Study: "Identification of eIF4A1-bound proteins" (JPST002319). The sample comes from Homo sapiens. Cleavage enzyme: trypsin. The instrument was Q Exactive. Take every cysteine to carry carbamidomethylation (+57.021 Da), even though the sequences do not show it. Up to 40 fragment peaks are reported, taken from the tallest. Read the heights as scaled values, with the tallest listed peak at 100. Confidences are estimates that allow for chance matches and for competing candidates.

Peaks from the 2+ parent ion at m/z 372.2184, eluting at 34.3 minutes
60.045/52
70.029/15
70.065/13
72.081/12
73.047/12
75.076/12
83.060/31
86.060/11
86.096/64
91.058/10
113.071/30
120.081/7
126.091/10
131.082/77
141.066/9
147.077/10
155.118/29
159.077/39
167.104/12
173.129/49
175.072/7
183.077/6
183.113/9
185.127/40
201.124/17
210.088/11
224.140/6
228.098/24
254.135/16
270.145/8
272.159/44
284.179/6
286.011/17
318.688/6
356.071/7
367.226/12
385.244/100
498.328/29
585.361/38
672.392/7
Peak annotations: 185.13 (y1 +R(+10.01)), 272.16 (y2 +S), 385.24 (y3 +L), 498.33 (y4 +L), 585.36 (y5 +S), 672.39 (y6 +S), 159.08 (b2 +AS), 284.18 (y5-H2O^2+), 141.07 (b2-H2O), 228.10 (b3-H2O), 131.08 (a2), 147.08 (int(SS-CO)), 173.13 (int(SL-CO)), 175.07 (int(SS)), 183.11 (int(SL-H2O)), 201.12 (int(SL)), 60.05 (imm. S), 86.10 (imm. L/I)
Sequence: ASSLLSR(+10.01)
How sure: 0.99
Modified residues: a heavy SILAC label on R7
Chemical formula: C24[13C]6H56N6[15N]4O11
Explained intensity: 68%
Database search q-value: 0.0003
From protein: Protein PRRC2A (PRRC2A, P48634)
Species: Homo sapiens
Precursor neutral mass: 742.422 Da